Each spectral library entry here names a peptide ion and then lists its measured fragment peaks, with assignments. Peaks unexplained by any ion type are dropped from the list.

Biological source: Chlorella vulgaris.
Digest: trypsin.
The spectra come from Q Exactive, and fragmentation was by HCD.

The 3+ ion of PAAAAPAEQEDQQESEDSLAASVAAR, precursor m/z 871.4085
101.071 162 imm(Q)
169.097 404 b2
175.119 324 y1
217.082 116 int ES
230.114 124 int AAS
240.135 478 b3
258.108 185 int EQ
311.172 613 b4
354.211 140 a5
382.208 762 b5
503.294 406 y5
555.238 130 int PAEQE
574.331 568 y6
645.369 999 y7
670.271 120 int PAEQED
758.452 125 y8
845.483 177 y9
960.504 472 y10
1089.559 231 y11
1305.622 108 y13
Certainty: near certain, 99%